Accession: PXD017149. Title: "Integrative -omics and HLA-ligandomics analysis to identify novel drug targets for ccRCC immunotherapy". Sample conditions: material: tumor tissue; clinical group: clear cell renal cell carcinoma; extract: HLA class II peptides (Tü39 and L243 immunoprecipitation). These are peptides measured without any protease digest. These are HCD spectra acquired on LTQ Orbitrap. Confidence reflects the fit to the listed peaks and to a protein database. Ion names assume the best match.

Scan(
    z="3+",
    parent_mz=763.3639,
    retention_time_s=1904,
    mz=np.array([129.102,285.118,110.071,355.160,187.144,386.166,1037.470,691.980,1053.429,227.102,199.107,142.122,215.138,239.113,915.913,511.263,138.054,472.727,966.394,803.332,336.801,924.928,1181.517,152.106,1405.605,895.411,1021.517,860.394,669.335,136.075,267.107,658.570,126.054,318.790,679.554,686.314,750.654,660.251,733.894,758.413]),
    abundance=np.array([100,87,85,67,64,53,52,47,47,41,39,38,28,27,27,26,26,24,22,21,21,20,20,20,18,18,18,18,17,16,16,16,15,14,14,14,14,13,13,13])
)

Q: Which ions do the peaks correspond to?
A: 110.07 imm. H; 136.08 imm. Y; 187.14 a2; 199.11 int. TP; 215.14 b2; 227.10 int. PE; 239.11 int. TH; 267.11 y2-H2O; 285.12 y2; 355.16 int. PEQ; 386.17 y3; 669.34 int. PEQWK; 691.98 y17(3+); 803.33 y7; 860.39 y14(2+); 915.91 y15-NH3(2+); 966.39 y8; 1037.47 y17(2+); 1053.43 y9; 1181.52 y10; 1405.61 y12

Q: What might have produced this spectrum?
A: LTPEQWKSHKSYSCQVTHE 99%